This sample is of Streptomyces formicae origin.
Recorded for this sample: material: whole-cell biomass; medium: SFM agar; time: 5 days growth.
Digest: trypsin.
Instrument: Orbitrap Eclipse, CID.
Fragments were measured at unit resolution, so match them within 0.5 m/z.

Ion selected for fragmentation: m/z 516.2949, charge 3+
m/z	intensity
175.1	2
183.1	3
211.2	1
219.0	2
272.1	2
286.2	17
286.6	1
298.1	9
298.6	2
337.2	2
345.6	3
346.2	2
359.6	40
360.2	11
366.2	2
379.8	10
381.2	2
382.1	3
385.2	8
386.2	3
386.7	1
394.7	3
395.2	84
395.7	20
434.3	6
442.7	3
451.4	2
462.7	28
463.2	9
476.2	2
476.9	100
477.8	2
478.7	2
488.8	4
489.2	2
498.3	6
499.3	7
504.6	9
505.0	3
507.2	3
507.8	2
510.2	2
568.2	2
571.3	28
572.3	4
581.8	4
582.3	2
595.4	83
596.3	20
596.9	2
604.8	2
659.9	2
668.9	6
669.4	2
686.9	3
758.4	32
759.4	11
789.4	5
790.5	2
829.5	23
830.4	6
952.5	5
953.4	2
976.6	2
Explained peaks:
mz,ion
175.1,y1 +R
385.2,y3 +PI
498.3,y4 +L
595.4,y5 +P
298.1,y5(2+)
758.4,y6 +Y
379.8,y6(2+)
829.5,y7 +A
976.6,y8 +F
488.8,y8(2+)
434.3,b1 +[+304.2071]-E
571.3,b2 +H
286.2,b2(2+)
359.6,b3(2+) +F
789.4,b4 +A
395.2,b4(2+)
952.5,b5 +Y
476.9,b5(2+)
581.8,b7(2+) +PL
686.9,b9(2+) +PI
386.2,y3 M+1
572.3,b2 M+1
596.3,y5 M+1
759.4,y6 M+1
790.5,b4 M+1
830.4,y7 M+1
953.4,b5 M+1
Possible identities: {"[+304.2071]-EHFAYPLPIR": 0.99}
Share of listed intensity explained: 77% | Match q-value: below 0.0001 | From protein: Putative cytochrome P450 hydroxylase (KY5_0744, A0A291Q2D2) | Location: 154-163 | Measured neutral mass: 1545.863 Da